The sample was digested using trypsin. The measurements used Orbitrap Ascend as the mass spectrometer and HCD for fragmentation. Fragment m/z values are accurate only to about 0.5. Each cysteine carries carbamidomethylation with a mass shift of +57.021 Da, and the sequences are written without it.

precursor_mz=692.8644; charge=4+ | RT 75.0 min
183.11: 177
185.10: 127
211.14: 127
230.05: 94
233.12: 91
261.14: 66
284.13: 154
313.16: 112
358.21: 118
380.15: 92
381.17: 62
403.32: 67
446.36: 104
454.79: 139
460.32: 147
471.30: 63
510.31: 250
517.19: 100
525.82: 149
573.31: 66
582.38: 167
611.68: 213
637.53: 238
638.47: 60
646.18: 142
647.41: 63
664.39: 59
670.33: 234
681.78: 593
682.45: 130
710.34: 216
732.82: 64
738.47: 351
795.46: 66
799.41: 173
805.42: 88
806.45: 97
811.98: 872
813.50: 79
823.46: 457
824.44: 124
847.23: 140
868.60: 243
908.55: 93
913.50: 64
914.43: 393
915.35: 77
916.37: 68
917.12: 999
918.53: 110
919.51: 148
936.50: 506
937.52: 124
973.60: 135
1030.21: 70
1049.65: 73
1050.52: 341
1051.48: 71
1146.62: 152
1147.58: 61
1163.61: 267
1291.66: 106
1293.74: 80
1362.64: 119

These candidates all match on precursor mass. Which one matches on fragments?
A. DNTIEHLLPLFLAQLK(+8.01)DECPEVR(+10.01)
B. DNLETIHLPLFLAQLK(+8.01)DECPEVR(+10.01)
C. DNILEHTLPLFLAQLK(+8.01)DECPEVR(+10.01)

Selected: A, DNTIEHLLPLFLAQLK(+8.01)DECPEVR(+10.01).

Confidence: very high
Peak annotations: 185.10 y1, 230.05 b2, 284.13 y2, 313.16 b3-H2O, 510.31 y4, 525.82 y8^2+, 573.31 b5, 582.38 y9^2+, 611.68 y15^3+, 670.33 y5, 681.78 y11^2+, 710.34 b6, 732.82 y18^3+, 738.47 y12^2+, 795.46 a7, 799.41 y6, 805.42 b7-H2O, 806.45 b7-NH3, 811.98 y13^2+, 813.50 y20^3+, 823.46 b7, 824.44 b7 M+1, 847.23 y21^3+, 868.60 y14^2+, 914.43 y7, 915.35 y7 M+1, 917.12 y15^2+, 918.53 b8-H2O, 936.50 b8, 937.52 b8 M+1, 973.60 y16^2+, 1030.21 y17^2+, 1050.52 y8, 1051.48 y8 M+1, 1146.62 b10, 1147.58 b10 M+1, 1163.61 y9, 1291.66 y10, 1293.74 b11, 1362.64 y11